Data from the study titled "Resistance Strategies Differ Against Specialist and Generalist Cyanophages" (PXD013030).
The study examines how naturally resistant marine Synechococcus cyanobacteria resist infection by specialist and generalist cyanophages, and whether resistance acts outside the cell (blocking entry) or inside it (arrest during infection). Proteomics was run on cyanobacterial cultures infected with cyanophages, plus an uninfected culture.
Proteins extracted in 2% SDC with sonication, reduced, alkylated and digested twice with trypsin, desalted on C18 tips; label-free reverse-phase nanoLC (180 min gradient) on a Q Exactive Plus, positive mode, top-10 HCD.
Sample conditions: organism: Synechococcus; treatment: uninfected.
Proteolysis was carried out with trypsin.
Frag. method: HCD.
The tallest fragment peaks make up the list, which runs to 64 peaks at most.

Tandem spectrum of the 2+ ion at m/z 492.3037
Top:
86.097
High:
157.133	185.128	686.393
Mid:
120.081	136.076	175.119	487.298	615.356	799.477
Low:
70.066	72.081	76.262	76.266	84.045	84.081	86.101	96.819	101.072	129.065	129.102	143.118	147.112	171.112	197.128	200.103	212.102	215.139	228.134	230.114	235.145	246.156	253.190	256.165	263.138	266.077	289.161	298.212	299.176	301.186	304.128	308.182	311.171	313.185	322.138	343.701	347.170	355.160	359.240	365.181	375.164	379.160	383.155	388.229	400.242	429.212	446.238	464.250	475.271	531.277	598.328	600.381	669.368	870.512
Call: LAIAQQLAR
Reliability: secure, 99%
Alternatives: none
Elemental formula: C43H78N14O12 | Matched intensity: 69% | Cleavages seen: 8 of 8 | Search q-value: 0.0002
Matched peaks:
175.119 y_1
246.156 y_2
359.240 y_3
487.298 y_4
615.356 y_5
308.182 y_5++
686.393 y_6
343.701 y_6++
799.477 y_7
400.242 y_7++
870.512 y_8
185.128 b_2
298.212 b_3
598.328 y_5-NH3
669.368 y_6-NH3
157.133 a_2
200.103 internal AQ
256.165 internal AIA
313.185 internal IAQ
84.045 immonium Q-NH3
86.097 immonium L/I
101.072 immonium Q